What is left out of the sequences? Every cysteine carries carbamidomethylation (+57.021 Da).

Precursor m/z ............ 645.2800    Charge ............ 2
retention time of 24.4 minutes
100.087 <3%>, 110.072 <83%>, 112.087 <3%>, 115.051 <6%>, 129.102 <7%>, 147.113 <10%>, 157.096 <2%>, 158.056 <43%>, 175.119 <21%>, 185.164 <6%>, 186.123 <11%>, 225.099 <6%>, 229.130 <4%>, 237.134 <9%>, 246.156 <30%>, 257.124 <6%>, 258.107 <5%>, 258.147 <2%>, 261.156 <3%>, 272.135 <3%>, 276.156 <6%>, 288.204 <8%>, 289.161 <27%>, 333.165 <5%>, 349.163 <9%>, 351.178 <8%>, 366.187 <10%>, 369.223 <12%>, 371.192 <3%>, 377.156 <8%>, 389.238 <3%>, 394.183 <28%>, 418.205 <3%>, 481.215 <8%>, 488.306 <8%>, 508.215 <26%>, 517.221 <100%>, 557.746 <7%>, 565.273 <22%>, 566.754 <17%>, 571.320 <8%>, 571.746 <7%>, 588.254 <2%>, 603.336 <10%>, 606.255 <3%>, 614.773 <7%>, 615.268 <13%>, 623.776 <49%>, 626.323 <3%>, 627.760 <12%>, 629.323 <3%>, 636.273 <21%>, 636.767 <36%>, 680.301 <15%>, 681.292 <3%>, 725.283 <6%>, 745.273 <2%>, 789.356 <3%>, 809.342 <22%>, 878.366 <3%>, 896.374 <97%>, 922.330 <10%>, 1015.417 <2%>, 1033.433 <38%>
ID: (+43.01)-NVHSEDFENR
P(correct): 99%
Error: +1.7 ppm; Backbone bonds with an ion: 9 of 9; From protein: Activity-dependent neuroprotector homeobox protein (ADNP, Q9H2P0); Protein positions: 95-104; Measured neutral mass: 1288.545 Da
Fragment matches: 175.119: y1 | 289.161: y2 | 418.205: y3 | 565.273: y4 | 680.301: y5 | 809.342: y6 | 896.374: y7 | 1033.433: y8 | 517.221: y8^2 | 566.754: y9^2 | 158.056: b1 | 257.124: b2 | 394.183: b3 | 481.215: b4 | 725.283: b6 | 272.135: y2-17 | 878.366: y7-18 | 1015.417: y8-18 | 508.215: y8-18^2 | 557.746: y9-18^2 | 377.156: b3-17 | 229.130: a2 | 366.187: a3 | 636.273: p-18^2 | 636.767: p-17^2 | 225.099: int. HS | 237.134: int. VH | 110.072: imm. H | 112.087: imm. R-17

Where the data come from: Biological source: Homo sapiens. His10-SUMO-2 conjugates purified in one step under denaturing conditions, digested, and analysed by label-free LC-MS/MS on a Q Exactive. The sample: strain: U2OS; treatment: hydroxyurea; time: 2 h; extract: His10-SUMO-2 conjugate purification (denaturing). Protease used: trypsin. The peptide ions were fragmented by HCD.